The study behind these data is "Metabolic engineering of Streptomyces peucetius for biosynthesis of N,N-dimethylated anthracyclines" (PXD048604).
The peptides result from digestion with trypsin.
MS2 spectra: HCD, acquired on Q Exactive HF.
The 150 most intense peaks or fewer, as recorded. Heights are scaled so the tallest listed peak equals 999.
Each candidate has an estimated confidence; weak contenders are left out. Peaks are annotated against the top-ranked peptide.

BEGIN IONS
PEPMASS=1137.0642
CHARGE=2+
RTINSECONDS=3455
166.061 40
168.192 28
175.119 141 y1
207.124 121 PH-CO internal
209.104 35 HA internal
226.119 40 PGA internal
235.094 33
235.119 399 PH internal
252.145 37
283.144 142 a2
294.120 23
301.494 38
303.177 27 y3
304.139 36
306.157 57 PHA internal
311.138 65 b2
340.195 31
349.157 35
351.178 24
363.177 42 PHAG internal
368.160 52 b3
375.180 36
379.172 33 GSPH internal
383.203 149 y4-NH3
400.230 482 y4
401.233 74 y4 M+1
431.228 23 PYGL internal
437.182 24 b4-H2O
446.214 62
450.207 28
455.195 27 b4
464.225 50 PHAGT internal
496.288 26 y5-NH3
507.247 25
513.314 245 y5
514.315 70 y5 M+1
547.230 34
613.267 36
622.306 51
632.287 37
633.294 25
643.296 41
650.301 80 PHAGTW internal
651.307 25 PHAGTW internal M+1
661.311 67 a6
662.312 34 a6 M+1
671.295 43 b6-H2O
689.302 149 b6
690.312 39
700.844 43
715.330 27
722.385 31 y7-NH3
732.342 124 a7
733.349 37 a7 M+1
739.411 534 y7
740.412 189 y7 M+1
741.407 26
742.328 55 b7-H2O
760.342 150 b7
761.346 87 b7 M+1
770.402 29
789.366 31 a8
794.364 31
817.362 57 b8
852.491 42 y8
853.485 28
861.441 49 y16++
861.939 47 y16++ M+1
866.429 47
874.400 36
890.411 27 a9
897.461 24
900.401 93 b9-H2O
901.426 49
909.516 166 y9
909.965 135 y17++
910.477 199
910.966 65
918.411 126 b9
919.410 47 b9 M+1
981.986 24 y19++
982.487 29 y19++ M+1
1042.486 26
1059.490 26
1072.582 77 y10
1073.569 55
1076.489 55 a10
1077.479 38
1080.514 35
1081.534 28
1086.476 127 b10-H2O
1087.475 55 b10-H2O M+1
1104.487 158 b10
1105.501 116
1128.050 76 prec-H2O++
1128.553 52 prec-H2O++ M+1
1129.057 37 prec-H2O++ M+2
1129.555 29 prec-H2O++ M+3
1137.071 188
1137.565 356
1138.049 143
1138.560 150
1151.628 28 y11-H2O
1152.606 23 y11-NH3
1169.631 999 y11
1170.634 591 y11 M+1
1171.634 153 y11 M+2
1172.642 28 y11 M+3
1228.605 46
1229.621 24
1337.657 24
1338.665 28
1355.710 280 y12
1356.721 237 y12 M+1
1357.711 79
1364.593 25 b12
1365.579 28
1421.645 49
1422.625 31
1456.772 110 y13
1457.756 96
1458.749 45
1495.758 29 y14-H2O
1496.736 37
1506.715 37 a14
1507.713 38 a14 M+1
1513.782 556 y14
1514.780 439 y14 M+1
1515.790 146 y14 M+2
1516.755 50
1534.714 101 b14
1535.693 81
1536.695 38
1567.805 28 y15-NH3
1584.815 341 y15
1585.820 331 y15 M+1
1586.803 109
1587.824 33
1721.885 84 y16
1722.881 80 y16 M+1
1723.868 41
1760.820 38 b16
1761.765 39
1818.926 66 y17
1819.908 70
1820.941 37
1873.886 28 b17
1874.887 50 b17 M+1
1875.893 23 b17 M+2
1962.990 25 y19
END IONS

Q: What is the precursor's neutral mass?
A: 2272.114 Da, where the mass equals 2 times (m/z − 1.00728).

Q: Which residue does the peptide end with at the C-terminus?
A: Arginine [R].

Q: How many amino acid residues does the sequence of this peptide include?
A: The peptide is 21 residues long.

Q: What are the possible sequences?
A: FYGSPHAGTWPYGLPELPGAR [confident]

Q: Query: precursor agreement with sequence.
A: The theoretical m/z is 1137.0605, which gives an error of +3.2 ppm.

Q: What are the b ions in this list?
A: b2, b3, b4, b6, b7, b8, b9, b10, b12, b14, b16 and b17.